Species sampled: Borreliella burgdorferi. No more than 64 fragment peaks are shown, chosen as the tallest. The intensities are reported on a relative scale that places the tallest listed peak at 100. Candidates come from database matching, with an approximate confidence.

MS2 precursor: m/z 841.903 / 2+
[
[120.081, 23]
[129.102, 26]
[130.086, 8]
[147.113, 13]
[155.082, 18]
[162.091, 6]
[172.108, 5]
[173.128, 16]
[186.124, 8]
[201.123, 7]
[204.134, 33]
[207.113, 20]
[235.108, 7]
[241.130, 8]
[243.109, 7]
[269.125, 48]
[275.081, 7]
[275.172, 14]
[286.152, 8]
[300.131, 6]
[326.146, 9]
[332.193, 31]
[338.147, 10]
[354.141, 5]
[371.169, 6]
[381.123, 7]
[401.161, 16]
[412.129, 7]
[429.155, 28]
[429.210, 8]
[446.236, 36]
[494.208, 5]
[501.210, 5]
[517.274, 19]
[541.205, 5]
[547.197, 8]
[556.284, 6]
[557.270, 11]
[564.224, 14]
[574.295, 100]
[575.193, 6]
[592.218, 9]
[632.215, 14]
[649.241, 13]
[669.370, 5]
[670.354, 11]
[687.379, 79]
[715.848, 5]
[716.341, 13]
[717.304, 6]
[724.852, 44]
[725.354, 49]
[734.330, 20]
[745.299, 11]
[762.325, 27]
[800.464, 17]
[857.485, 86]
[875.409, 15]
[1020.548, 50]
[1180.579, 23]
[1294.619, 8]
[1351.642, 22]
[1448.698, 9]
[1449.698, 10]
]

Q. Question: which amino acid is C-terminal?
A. It is lysine (K).

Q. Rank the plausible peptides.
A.
1) FSPGNC[+57.0215]YGIIGANGAGK [high]

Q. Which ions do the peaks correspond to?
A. y7 = 574.295 | y10 = 857.485 | y8 = 687.379 | y11 = 1020.548 | y15 2+ isotope = 725.354 | int PGN = 269.125 | y15 2+ = 724.852 | y5 = 446.236 | y2 = 204.134 | y4 = 332.193 | int PGNC[+57.0215] = 429.155 | y1-H2O = 129.102 | imm(F) = 120.081 | y12 = 1180.579 | a2 = 207.113 | y6 = 517.274 | int PG = 155.082 | y9 = 800.464 | y3 = 275.172 | y15-NH3 2+ = 716.341 | y1 = 147.113 | int PGNC[+57.0215]YG = 649.241 | y7-NH3 = 557.270 | y8-NH3 = 670.354 | y15 isotope = 1449.698 | y15 = 1448.698 | int PGNC[+57.0215]Y = 592.218 | y5-NH3 = 429.210 | y2-H2O = 186.124 | y13 = 1294.619 | y1-NH3 = 130.086 | int NC[+57.0215] = 275.081 | b2 = 235.108 | int C[+57.0215]YG = 381.123 | int GAN = 243.109 | int GANG = 300.131 | b4-H2O = 371.169 | int C[+57.0215]YGI = 494.208